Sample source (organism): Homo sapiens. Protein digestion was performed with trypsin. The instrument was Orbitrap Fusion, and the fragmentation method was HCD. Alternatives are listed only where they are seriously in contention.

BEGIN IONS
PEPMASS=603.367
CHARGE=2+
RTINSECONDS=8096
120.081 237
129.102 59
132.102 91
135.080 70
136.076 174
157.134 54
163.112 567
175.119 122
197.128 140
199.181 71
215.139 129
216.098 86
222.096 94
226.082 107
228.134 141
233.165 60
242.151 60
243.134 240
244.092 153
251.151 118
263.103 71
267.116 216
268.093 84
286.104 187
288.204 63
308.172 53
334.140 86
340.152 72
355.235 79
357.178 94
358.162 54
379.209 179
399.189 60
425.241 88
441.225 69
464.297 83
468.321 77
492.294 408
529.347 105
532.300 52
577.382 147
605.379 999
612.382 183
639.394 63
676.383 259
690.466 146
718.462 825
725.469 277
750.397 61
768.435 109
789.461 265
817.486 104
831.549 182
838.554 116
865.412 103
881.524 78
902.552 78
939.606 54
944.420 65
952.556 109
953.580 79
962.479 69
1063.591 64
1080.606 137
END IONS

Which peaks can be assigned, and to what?
y1+ +L at 132.102, b2+ +IH at 251.151, b3+ +G at 308.172, b4+ +A at 379.209, b5+ +L at 492.294, b6+ +L at 605.379, b7+ +I at 718.462, b8+ +L at 831.549, y2-H2O+ at 243.134, y3-H2O+ at 357.178, y3-NH3+ at 358.162, b9-H2O++ at 464.297, a6+ at 577.382, a7+ at 690.466, int. GAL at 242.151, int. GALL at 355.235

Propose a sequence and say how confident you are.
#1 IHGALLILNEL, very strong, 99%

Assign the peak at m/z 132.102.
The peak at m/z 132.102 comes from y1+, that is, the last residue (L), charge 1+.

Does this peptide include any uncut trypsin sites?
Missed cleavages: none.

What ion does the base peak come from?
At m/z 605.379: b6+, corresponding to the first 6 residues (IHGALL), charge 1+.